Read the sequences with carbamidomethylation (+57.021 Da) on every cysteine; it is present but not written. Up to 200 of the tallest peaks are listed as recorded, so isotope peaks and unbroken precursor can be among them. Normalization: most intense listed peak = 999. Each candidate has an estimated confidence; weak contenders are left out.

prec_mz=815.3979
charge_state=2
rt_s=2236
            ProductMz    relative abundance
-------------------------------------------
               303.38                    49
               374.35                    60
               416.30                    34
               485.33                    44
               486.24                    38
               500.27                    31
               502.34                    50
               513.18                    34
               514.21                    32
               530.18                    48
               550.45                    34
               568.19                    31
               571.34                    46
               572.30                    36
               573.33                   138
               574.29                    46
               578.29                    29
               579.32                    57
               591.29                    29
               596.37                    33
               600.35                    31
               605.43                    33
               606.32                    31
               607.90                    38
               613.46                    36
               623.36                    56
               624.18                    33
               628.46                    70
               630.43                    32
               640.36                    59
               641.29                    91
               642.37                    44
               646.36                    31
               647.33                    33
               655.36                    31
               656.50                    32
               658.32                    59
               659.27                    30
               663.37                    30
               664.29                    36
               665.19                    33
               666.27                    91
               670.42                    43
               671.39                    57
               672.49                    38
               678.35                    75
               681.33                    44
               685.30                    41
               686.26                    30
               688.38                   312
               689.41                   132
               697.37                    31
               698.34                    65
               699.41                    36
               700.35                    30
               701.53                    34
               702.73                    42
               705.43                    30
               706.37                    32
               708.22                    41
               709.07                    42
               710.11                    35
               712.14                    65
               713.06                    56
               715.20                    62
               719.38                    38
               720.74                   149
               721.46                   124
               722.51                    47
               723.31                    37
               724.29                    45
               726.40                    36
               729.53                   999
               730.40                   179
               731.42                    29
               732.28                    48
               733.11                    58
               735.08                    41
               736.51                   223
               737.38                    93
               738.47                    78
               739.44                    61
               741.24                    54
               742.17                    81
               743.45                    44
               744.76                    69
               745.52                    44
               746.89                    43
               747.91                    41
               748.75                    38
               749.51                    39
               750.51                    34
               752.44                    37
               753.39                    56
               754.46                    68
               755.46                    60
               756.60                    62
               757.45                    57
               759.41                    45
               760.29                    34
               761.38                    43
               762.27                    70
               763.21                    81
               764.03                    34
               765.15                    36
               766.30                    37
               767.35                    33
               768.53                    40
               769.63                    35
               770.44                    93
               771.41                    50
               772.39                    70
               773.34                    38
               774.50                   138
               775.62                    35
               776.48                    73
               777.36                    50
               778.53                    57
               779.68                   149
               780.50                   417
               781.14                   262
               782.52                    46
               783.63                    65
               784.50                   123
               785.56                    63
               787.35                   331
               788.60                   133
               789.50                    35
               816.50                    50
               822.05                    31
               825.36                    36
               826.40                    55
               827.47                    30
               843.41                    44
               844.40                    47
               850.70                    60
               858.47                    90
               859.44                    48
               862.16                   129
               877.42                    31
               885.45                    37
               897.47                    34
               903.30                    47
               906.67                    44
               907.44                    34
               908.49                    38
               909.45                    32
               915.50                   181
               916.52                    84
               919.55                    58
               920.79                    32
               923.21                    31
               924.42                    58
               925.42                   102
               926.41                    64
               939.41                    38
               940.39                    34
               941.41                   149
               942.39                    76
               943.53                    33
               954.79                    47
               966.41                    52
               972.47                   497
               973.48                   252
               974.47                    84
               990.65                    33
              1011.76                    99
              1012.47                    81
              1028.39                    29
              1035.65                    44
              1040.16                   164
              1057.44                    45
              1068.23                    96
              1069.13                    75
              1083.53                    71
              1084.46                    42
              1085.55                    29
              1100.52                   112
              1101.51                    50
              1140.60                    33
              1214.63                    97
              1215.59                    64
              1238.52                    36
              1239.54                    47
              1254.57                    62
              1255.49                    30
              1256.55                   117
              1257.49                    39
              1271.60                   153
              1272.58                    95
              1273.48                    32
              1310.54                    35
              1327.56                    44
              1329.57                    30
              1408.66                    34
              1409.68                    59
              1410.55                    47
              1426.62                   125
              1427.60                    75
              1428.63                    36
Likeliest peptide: TAWGNQGGAVDAQAVGK
Match confidence: 0.99
Could also be: none in contention
Mods: none
Calculated mass: 1628.7907 Da
Error: -5.8 ppm
Share of listed intensity explained: 38%
Source protein: Alcohol dehydrogenase cytochrome c subunit (adhB, Q88GU4)
Position in protein: 413-429
Order taken from the database: T1-A2, A12-Q13, G16-K17
Assigned peaks: 513.18 is b5-NH3, 530.18 is b5, 573.33 is y6, 574.29 is y6 13C, 641.29 is b6-NH3, 642.37 is b6-NH3 13C, 658.32 is b6, 659.27 is b6 13C, 688.38 is y7, 689.41 is y7 13C, 698.34 is b7-NH3, 699.41 is b7-NH3 13C, 715.20 is b7, 729.53 is y15(2+), 770.44 is y8-NH3, 771.41 is y8-NH3 13C, 772.39 is b8, 773.34 is b8 13C, 787.35 is y8, 825.36 is b9-H2O, 843.41 is b9, 858.47 is y9, 859.44 is y9 13C, 897.47 is y10-H2O, 915.50 is y10, 916.52 is y10 13C, 924.42 is b10-H2O, 925.42 is b10-NH3, 926.41 is b10-NH3 13C, 972.47 is y11, 973.48 is y11 13C, 1057.44 is b11, 1100.52 is y12, 1101.51 is y12 13C, 1214.63 is y13, 1215.59 is y13 13C, 1238.52 is b13-H2O, 1239.54 is b13-NH3, 1256.55 is b13, 1257.49 is b13 13C, 1271.60 is y14, 1272.58 is y14 13C, 1310.54 is b14-NH3, 1327.56 is b14, 1408.66 is b15-H2O, 1426.62 is b15, 1427.60 is b15 13C

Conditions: organism=Pseudomonas putida KT2440. Recorded for this sample: strain: KT2440; material: PHA granules; medium: M63 nitrogen-limited minimal medium with 15 mM sodium octanoate; time: 24 hours; extract: sucrose gradient granule isolation. The protease here was trypsin. Fragmentation by CID; spectra measured on LTQ Orbitrap Velos. Expect fragment mass errors of up to 0.5 m/z.